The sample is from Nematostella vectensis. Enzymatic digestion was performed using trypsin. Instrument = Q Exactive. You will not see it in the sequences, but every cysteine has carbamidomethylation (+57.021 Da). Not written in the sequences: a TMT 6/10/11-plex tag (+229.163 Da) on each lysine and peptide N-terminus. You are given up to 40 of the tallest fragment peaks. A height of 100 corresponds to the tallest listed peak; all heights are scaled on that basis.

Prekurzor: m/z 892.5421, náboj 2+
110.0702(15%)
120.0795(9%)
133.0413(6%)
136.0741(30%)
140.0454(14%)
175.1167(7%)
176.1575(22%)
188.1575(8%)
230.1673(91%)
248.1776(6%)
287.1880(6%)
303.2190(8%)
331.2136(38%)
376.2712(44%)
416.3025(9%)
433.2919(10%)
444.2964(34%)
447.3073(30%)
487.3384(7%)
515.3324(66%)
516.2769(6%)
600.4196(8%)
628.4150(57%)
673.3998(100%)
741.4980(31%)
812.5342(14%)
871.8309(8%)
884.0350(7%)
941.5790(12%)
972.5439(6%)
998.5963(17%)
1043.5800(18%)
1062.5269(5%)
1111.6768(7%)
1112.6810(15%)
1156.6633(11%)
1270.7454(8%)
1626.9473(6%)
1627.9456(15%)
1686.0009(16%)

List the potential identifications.
TIAIIAEGIPEAK - 99%

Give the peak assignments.
cleaved tag at 230.1673 | a1 at 303.2190 | b1 at 331.2136 | y1 at 376.2712 | a2 at 416.3025 | b2 at 444.2964 | y2 at 447.3073 | a3 at 487.3384 | b3 at 515.3324 | a4 at 600.4196 | b4 at 628.4150 | y4 at 673.3998 | b5 at 741.4980 | b6 at 812.5342 | b7 at 941.5790 | y7 at 972.5439 | b8 at 998.5963 | y8 at 1043.5800 | b9 at 1111.6768 | y9 at 1156.6633

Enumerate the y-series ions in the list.
y1, y2, y4, y7, y8 and y9.

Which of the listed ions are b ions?
b1, b2, b3, b4, b5, b6, b7, b8 and b9.